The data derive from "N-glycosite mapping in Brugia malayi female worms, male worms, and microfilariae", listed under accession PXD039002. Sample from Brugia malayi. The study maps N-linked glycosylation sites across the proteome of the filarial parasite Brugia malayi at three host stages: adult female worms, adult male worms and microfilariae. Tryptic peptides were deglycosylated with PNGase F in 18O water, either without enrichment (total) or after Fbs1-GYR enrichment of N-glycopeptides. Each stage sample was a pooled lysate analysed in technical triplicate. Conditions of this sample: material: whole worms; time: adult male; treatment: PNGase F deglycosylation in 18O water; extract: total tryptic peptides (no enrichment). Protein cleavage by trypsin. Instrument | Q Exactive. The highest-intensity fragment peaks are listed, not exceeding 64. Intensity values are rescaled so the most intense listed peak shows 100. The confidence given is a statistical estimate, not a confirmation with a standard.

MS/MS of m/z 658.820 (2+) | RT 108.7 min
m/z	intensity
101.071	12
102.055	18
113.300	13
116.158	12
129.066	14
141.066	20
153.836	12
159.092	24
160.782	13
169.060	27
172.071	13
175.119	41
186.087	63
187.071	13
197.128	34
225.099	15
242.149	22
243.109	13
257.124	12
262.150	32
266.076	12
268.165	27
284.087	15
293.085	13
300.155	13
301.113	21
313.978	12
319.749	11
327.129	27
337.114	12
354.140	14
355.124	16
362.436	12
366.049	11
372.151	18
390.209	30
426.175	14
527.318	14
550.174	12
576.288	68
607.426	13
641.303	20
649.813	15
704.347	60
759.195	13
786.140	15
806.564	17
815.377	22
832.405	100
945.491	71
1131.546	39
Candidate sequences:
#1 ANGEIQQWQSR (high, 99%)
Modified residues: none
Molecular formula: C55H85N19O19
Bond coverage: 9 of 10
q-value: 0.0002
Stretches of unproven order: A1-N2
Explained peaks: y1 = 175.119, y2 = 262.150, y3 = 390.209, y4 = 576.288, y5 = 704.347, y6 = 832.405, y7 = 945.491, y9 = 1131.546, b2 = 186.087, b3 = 243.109, b4 = 372.151, y6-NH3 = 815.377, b2-NH3 = 169.060, b3-H2O = 225.099, b4-H2O = 354.140, b4-NH3 = 355.124, p-H2O²⁺ = 649.813, int(NG) = 172.071, int(GE) = 187.071, int(IQ) = 242.149, int(QQ) = 257.124, int(GEI) = 300.155, int(NGE) = 301.113, imm. Q = 101.071, imm. E = 102.055, imm. W = 159.092